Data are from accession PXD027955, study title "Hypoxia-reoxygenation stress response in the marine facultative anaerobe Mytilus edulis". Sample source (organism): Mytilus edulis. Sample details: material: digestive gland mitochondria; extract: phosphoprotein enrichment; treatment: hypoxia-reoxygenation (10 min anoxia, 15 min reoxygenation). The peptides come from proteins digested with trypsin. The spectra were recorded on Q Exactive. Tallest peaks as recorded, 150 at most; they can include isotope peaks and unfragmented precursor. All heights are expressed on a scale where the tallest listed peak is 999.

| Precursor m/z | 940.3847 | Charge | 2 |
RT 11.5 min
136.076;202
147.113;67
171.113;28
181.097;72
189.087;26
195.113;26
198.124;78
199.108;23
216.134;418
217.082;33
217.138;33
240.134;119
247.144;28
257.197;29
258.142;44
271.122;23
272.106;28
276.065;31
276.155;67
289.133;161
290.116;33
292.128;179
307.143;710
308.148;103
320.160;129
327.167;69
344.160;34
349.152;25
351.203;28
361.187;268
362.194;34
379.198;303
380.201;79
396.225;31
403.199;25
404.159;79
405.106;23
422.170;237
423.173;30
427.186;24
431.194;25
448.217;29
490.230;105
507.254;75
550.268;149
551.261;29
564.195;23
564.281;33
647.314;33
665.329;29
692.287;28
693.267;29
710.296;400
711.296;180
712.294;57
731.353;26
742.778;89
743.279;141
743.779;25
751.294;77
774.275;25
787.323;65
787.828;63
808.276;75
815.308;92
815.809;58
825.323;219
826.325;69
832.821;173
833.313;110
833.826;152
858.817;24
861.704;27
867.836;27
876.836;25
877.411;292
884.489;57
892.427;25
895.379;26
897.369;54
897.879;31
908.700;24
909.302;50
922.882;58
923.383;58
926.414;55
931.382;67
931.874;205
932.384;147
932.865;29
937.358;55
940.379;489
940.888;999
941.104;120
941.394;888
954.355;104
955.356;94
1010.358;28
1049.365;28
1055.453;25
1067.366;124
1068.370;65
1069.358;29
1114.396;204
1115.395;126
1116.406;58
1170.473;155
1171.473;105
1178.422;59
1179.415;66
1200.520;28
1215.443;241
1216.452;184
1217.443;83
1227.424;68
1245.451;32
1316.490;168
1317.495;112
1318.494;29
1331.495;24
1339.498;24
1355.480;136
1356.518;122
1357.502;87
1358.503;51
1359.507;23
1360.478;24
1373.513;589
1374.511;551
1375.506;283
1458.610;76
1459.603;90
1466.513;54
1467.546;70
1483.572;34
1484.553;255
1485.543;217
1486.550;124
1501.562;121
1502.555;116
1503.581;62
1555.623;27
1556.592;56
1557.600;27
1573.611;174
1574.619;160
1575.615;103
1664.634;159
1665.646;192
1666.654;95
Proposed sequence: SKYQGTTC(cam)EDC(cam)KDC(cam)K - 0.99
Modifications: carbamidomethylation on C8, carbamidomethylation on C11 and carbamidomethylation on C14; Formula: C73H118N22O30S3; Theoretical neutral mass: 1878.7546 Da; Mass error: +0.1 ppm; Matched intensity: 74%; From protein: Integrin beta (MEDL_31257, A0A8S3S6M3); Measured neutral mass: 1878.755 Da
Explained peaks:
  136.076 Y immonium
  147.113 y1
  198.124 b2-H2O
  199.108 b2-NH3
  216.134 b2
  217.138 b2 M+1
  276.065 internal DC(cam)
  289.133 y2-H2O
  290.116 y2-NH3
  292.128 internal YQ
  307.143 y2
  308.148 y2 M+1
  349.152 internal YQG
  351.203 a3
  361.187 b3-H2O
  362.194 b3-H2O M+1
  379.198 b3
  380.201 b3 M+1
  404.159 y3-H2O
  405.106 internal C(cam)ED
  422.170 y3
  423.173 y3 M+1
  490.230 b4-NH3
  507.254 b4
  550.268 y4
  564.195 internal C(cam)KDC(cam)
  564.281 b5
  647.314 b6-H2O
  665.329 b6
  692.287 y5-H2O
  693.267 y5-NH3
  710.296 y5
  711.296 y5 M+1
  712.294 y5 M+2
  742.778 y12-NH3^2
  743.279 y12-NH3^2 M+1
  743.779 y12-NH3^2 M+2
  751.294 y12^2
  787.323 b13^2
  787.828 b13^2 M+1
  825.323 y6
  826.325 y6 M+1
  832.821 y13^2
  858.817 b14-NH3^2
  931.382 prec-H2O^2
  931.874 prec-NH3^2
  932.384 prec-NH3^2 M+1
  940.379 prec^2
  940.888 prec^2 M+1
  941.394 prec^2 M+2
  1055.453 b9
  1114.396 y8
  1115.395 y8 M+1
  1116.406 y8 M+2
  1170.473 b10
  1171.473 b10 M+1
  1215.443 y9
  1216.452 y9 M+1
  1316.490 y10
  1317.495 y10 M+1
  1318.494 y10 M+2
  1373.513 y11
  1374.511 y11 M+1
  1375.506 y11 M+2
  1458.610 b12
  1459.603 b12 M+1
  1483.572 y12-H2O
  1484.553 y12-NH3
  1501.562 y12
  1502.555 y12 M+1
  1555.623 b13-H2O
  1556.592 b13-NH3
  1557.600 b13-NH3 M+1
  1573.611 b13
  1574.619 b13 M+1
  1575.615 b13 M+2
  1664.634 y13
  1665.646 y13 M+1
  1666.654 y13 M+2